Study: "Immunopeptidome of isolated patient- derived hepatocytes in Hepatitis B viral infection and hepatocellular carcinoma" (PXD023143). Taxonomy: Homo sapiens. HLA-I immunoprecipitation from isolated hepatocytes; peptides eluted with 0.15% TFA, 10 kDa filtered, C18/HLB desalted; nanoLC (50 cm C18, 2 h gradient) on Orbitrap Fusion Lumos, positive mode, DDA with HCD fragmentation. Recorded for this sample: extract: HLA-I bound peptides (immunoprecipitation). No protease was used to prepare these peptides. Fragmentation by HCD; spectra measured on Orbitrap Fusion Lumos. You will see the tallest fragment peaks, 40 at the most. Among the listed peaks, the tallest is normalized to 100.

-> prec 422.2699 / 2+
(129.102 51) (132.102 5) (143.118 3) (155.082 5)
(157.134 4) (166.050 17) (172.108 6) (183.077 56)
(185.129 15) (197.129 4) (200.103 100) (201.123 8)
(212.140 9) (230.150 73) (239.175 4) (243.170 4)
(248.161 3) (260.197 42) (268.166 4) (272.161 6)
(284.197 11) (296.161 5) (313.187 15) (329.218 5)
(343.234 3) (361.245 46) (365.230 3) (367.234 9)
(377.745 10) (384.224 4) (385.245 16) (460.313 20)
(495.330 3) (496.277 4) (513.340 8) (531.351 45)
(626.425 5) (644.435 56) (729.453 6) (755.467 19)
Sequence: AQLAVTKI
Reliability: 99%
Competing matches: none
Molecular formula: C38H70N10O11 | Error: +3.2 ppm | Intensity explained: 84% | Bond coverage: 6 of 7
Identified fragments:
ion	m/z
y1	132.102
y2	260.197
y3	361.245
y4	460.313
y5	531.351
y6	644.435
b2	200.103
b3	313.187
b4	384.224
y2-NH3	243.170
y3-H2O	343.234
y5-H2O	513.340
y6-H2O	626.425
y7-NH3	755.467
y7-H2O++	377.745
b2-NH3	183.077
b3-NH3	296.161
a2	172.108
int(LA-CO)	157.134
int(LA)	185.129
int(VT)	201.123
int(TK-H2O)	212.140
int(TK)	230.150
int(AVT)	272.161
int(LAV)	284.197
int(VTK)	329.218
int(LAVT)	385.245